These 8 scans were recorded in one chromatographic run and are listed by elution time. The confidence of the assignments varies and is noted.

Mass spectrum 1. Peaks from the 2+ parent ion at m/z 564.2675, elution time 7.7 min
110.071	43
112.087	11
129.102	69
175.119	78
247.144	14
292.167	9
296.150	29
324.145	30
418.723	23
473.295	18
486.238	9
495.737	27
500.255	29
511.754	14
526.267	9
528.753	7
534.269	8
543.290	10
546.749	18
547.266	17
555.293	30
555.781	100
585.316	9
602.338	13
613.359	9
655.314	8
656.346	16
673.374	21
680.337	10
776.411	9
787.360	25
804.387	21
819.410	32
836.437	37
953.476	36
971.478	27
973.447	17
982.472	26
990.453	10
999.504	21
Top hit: HWGAGNC(pam)RR
Certainty: 35%
Not ruled out: none of these (prob. 65%)
Precursor neutral mass: 1126.520 Da
Marked peaks:
imm H 110.071
imm R-NH3 112.087
y1 175.119
a2 296.150
b2 324.145
y8(2+) 495.737
y7-NH3 787.360
y7 804.387
y8-NH3 973.447

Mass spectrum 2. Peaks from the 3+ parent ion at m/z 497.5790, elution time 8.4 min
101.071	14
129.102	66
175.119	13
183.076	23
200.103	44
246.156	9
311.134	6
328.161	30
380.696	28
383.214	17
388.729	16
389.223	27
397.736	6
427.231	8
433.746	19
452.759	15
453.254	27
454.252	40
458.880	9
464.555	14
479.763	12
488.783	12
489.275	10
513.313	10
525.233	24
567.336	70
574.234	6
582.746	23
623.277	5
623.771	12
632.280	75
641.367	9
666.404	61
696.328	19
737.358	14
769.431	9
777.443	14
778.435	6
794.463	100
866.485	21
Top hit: VKVDC(pam)DHYRER
Certainty: 75%
Not ruled out: none of these (prob. 25%)
Precursor neutral mass: 1489.715 Da
Marked peaks:
y1 175.119
y5(2+) 380.696
y10(3+) 464.555
y7(2+) 525.233
y8-NH3(2+) 574.234
y8(2+) 582.746
y9-H2O(2+) 623.277
y9-NH3(2+) 623.771
y9(2+) 632.280
y10(2+) 696.328

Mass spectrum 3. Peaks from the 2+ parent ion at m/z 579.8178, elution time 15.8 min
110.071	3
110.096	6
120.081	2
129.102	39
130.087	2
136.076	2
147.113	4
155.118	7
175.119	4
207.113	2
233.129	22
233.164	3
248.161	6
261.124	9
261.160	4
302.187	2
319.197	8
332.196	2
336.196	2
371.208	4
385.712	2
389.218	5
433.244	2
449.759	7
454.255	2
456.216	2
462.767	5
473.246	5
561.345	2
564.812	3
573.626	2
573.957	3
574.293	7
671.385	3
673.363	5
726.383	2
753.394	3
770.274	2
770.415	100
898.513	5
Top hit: (+26)-SFKPVTPSNR
Certainty: 80%
Not ruled out: none of these (prob. 20%)
Precursor neutral mass: 1157.621 Da
Marked peaks:
imm F 120.081
y1 175.119
a2 233.129
b2 261.124
b3-H2O 371.208
y7(2+) 385.712
b3 389.218
y8(2+) 449.759
y4-NH3 456.216
y4 473.246
y5 574.293
y6 673.363
y7-NH3 753.394
y7 770.415
y8 898.513

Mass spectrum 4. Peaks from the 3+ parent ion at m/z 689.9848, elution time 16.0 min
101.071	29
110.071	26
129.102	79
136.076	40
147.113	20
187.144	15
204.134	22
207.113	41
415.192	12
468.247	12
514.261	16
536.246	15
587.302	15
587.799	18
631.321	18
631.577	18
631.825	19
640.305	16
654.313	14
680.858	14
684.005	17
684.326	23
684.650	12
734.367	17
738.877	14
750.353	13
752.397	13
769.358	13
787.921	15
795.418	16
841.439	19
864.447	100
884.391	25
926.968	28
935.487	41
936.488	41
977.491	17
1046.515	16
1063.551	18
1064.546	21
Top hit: C(pam)ASHVASKTDIDEAYMAGK
Certainty: 35%
Not ruled out: none of these (prob. 65%)
Precursor neutral mass: 2066.933 Da
Marked peaks:
imm H 110.071
y1-H2O 129.102
imm Y 136.076
y1 147.113
y2 204.134
b10(2+) 536.246
y6 640.305
b14(2+) 750.353
y7 769.358
y8 884.391

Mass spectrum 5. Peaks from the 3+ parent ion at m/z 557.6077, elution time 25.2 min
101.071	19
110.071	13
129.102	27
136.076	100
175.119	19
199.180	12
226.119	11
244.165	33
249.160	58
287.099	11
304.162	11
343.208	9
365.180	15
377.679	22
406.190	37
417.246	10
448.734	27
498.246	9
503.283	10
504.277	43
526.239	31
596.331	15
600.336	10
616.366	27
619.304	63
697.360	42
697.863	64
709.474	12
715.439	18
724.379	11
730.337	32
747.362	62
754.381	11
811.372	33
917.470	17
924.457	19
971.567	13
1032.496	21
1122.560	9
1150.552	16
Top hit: PQYHIDGIQDSLER
Certainty: 99%
Modified residues: none | Monoisotopic mass: 1669.8060 Da | Error: -2.8 ppm | Precursor neutral mass: 1669.801 Da
Marked peaks:
imm Q 101.071
imm H 110.071
imm Y 136.076
y1 175.119
b2 226.119
y2 304.162
y6-H2O(2+) 365.180
b6(2+) 377.679
b7(2+) 406.190
y3 417.246
a4 498.246
y4 504.277
b4 526.239
y5 619.304
y6-NH3 730.337
y6 747.362
b7 811.372
y8 917.470
b8 924.457
y9 1032.496

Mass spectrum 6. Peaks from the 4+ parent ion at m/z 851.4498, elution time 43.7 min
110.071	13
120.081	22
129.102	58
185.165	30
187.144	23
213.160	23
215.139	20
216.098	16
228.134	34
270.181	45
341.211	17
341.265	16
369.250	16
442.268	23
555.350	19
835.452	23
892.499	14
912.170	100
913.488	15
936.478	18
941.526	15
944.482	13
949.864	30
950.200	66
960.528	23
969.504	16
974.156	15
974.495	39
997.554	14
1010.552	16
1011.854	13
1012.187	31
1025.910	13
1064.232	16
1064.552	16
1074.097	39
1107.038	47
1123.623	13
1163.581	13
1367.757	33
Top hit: VLGVINDDTNDVGAVHLGIVHLFELDTDRVR selected as M+1
Certainty: 35%
Not ruled out: VLGVIN(deam)DDTNDVGAVHLGIVHLFELDTDRVR (prob. 25%); VLGVINDDTN(deam)DVGAVHLGIVHLFELDTDRVR (prob. 25%); none of these (prob. 15%)
Precursor neutral mass: 3401.770 Da (M+1 peak)
Marked peaks (top candidate):
imm H 110.071
imm F 120.081
a2 185.165
b2 213.160
int(VGA) 228.134
b3 270.181
b4 369.250
y14(2+) 835.452
y16(2+) 960.528
y26(3+) 974.156
y26(3+) isotope 974.495
y27(3+) 1011.854
y27(3+) isotope 1012.187
y19(2+) 1074.097
y20(2+) 1123.623

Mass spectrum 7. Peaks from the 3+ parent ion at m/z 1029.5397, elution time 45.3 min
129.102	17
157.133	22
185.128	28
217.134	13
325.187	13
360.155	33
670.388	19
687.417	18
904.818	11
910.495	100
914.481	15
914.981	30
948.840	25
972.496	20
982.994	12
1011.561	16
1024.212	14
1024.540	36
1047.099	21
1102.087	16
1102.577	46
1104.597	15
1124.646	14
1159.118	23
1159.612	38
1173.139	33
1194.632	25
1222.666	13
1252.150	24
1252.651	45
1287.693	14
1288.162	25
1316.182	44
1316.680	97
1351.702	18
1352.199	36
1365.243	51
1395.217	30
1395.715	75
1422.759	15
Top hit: no reliable match
Precursor neutral mass: 3085.597 Da

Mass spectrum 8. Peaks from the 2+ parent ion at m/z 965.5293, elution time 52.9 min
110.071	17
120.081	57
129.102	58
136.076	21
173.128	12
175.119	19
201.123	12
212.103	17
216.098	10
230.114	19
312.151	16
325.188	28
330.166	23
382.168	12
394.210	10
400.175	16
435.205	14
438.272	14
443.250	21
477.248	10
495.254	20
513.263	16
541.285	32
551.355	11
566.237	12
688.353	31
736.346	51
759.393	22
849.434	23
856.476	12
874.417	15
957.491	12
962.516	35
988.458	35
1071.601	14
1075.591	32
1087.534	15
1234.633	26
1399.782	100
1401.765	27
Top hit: AASTSLPNIILIGLMGC(pam)GK
Certainty: 40%
Not ruled out: none of these (prob. 60%)
Precursor neutral mass: 1929.044 Da
Marked peaks:
y1-H2O 129.102
b3-H2O 212.103
b3 230.114
int(LPN) 325.188
y4 435.205
int(LPNI) 438.272
b6-H2O 513.263
int(PNIIL) 551.355
y5 566.237
y7 736.346
y8 849.434
y9 962.516
y10 1075.591
y13 1399.782

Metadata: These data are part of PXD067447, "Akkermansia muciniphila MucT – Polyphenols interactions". This one is from Akkermansia muciniphila ATCC BAA-835. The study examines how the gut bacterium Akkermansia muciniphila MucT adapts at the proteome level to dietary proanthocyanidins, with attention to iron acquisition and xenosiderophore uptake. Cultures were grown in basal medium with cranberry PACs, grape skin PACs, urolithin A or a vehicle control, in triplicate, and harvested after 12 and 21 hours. Conditions of this sample: strain: MucT (ATCC BAA-835); material: cells; medium: basal medium; treatment: vehicle control; time: 21 h. Protein cleavage by trypsin. Peptides were fragmented with HCD and the spectra were recorded on Orbitrap Exploris 480.